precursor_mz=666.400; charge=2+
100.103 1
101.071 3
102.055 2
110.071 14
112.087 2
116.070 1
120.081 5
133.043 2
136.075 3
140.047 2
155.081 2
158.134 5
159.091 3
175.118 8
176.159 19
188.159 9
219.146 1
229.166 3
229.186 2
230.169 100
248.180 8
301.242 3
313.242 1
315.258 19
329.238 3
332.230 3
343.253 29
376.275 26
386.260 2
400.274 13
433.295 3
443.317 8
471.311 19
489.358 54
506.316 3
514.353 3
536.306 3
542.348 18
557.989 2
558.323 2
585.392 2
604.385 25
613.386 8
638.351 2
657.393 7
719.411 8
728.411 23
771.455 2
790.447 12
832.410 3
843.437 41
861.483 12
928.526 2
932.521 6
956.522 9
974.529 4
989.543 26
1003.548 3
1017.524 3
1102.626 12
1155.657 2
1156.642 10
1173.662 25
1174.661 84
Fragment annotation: 376.275: y1 +K(+229.16), 489.358: y2 +L, 604.385: y3 +D, 719.411: y4 +D, 790.447: y5 +A, 861.483: y6 +A, 932.521: y7 +A, 989.543: y8 +G, 343.253: b1 +(+229.16)-L, 400.274: b2 +G, 471.311: b3 +A, 542.348: b4 +A, 613.386: b5 +A, 728.411: b6 +D, 843.437: b7 +D, 956.522: b8 +L, 315.258: a1, 443.317: a3, 514.353: a4, 585.392: a5, 928.526: a8, 657.393: precursor-H2O++, 230.169: cleaved tag
Candidate peptides:
#1 (+229.16)-LGAAADDLK(+229.16) - 99%
Mods: a TMT 6/10/11-plex tag on the N-terminus and a TMT 6/10/11-plex tag on K9; Molecular formula: C53[13C]8H104N12[15N]2O18; Calculated monoisotopic mass: 1330.7862 Da; Explained intensity: 63%; Observed mass: 1330.785 Da; Residues whose order the peaks leave open: none

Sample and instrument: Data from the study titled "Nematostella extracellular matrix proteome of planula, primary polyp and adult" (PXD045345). organism=Nematostella vectensis. Conditions of this sample: material: decellularized mesoglea (extracellular matrix). Digestion was done with trypsin. Measured on Q Exactive.